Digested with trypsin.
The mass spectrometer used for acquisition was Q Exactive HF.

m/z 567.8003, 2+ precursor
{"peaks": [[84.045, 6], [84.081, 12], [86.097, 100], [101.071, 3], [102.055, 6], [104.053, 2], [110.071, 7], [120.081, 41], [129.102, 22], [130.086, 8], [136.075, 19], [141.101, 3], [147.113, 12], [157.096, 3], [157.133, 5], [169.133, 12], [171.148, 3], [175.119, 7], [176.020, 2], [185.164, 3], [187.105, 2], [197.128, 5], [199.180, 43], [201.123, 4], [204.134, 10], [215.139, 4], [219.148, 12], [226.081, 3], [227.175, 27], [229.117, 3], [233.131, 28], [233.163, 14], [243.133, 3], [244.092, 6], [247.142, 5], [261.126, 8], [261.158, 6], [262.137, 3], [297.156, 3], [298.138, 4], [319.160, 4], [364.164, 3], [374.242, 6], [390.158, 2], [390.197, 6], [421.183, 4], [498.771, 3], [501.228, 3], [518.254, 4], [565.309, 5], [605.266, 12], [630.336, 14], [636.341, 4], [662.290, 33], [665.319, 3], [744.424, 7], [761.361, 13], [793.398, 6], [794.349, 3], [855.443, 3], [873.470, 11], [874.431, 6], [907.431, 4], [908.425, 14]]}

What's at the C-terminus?
Lysine [K].

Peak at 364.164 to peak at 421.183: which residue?
A residue mass of 57.021, that of glycine (G), matches the observed gap of 57.019.

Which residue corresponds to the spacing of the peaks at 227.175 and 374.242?
The peaks are 147.067 apart, matching phenylalanine (F) with residue mass 147.068.

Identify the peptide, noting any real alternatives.
IIFVGPSGC(cam)GK [99%]

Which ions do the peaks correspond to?
147.11 [y1]; 204.13 [y2]; 364.16 [y3]; 421.18 [y4]; 605.27 [y6]; 662.29 [y7]; 761.36 [y8]; 908.43 [y9]; 227.18 [b2]; 374.24 [b3]; 129.10 [y1-H2O]; 130.09 [y1-NH3]; 187.11 [y2-NH3]; 199.18 [a2]; 157.10 [internal-VG]; 219.15 [internal-FV-CO]; 233.16 [internal-IF-CO]; 247.14 [internal-FV]; 261.16 [internal-IF]; 84.08 [Imm-K-NH3]; 86.10 [Imm-L/I]; 120.08 [Imm-F]

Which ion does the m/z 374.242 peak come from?
It is b3 at m/z 374.242: the first 3 residues (IIF), charge 1+.

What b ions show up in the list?
b2 and b3.